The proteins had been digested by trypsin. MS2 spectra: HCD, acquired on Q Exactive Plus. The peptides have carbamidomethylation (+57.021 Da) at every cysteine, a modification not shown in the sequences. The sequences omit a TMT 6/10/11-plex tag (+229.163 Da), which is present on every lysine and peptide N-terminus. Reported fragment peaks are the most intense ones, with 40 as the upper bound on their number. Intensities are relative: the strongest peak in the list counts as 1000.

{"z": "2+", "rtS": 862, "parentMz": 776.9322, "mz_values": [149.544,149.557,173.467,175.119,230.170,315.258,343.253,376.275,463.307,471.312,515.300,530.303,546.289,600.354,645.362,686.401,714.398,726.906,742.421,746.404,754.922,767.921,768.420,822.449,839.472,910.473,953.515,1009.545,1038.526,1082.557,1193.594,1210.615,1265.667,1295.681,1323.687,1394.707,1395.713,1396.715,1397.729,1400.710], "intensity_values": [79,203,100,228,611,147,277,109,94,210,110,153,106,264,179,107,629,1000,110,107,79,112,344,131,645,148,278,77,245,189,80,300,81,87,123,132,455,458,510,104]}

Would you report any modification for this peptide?
No modifications to list.

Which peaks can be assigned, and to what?
175.119	y1
230.170	intact tag
315.258	a1
343.253	b1
471.312	b2
600.354	b3
645.362	y6
686.401	a4
714.398	b4
742.421	y7
768.420	precursor-NH3(2+)
822.449	y8-NH3
839.472	y8
953.515	y9
1009.545	b7
1082.557	y10
1193.594	y11-NH3
1210.615	y11
1265.667	b10

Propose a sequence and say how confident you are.
LQENPPTAGQIR [very strong]